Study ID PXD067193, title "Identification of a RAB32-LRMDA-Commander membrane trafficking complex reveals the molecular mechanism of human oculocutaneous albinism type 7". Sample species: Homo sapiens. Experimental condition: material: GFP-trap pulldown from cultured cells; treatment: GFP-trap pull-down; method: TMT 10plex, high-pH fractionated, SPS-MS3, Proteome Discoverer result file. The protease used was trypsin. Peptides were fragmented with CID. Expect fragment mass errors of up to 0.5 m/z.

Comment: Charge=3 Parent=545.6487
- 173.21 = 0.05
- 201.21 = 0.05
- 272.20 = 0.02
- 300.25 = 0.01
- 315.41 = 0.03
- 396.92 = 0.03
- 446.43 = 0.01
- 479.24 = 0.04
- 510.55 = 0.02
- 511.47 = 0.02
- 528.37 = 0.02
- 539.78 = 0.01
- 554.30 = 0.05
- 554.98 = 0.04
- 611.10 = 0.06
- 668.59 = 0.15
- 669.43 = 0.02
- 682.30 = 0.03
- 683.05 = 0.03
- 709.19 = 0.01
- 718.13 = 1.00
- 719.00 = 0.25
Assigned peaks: 718.13: y10++ | 668.59: y9++ | 611.10: y8++ | 201.21: b2 | 173.21: a2 | 554.30: y7++ | 479.24: y10+++ | 396.92: y4++ | 315.41: y3++ | 682.30: b10++ | 528.37: b5 | 300.25: b3
Shortlist:
1. TVVDLSEVYK[TMT6plex]PR, 99%
PTMs: a TMT 6/10/11-plex tag on K10
Chemical formula: C71[13C]4H124N17[15N]O22
Theoretical neutral mass: 1633.9242 Da
Precursor error: +0.0 ppm
Bonds covered: 7 of 11
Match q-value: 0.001
Species: Homo sapiens
Residues the ladder does not order: T1-V2, S6-V8, P11-R12